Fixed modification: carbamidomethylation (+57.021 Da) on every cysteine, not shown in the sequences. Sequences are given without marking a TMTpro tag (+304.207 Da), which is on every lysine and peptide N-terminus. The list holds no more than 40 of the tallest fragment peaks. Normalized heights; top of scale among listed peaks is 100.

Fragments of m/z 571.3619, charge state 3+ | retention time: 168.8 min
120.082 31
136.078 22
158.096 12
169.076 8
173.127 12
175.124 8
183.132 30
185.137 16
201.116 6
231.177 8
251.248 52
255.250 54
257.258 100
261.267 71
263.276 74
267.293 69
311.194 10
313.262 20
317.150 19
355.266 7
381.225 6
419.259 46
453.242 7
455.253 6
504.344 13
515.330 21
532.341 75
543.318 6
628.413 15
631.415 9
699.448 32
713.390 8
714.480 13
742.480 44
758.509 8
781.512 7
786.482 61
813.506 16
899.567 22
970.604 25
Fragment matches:
m/z 515.330: y4
m/z 628.413: y5
m/z 699.448: y6
m/z 786.482: y7
m/z 899.567: y8
m/z 970.604: y9
m/z 419.259: b1
m/z 532.341: b2
m/z 742.480: b4
m/z 504.344: a2
m/z 714.480: a4
Call: NLPLALSALVQLR [0.99]
Elemental formula: C72[13C]7H139N19[15N]2O20
Calculated monoisotopic mass: 1711.0681 Da
Mass error: -2.5 ppm
Explained intensity: 34%
Stretches of unproven order: P3-L4, V10-R13

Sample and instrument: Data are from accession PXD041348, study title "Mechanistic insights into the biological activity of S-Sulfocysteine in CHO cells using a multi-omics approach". In terms of species, the sample is from Cricetulus griseus. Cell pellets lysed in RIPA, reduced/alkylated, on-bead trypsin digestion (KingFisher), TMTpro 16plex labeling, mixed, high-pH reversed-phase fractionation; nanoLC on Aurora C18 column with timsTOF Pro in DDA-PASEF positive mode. The sample: run type: fraction series; strain: CHO-K1 GS; material: cells; extract: tryptic peptides, high pH reversed-phase fraction; fraction: fraction 4. The peptides come from proteins digested with trypsin. Instrument of acquisition: timsTOF Pro.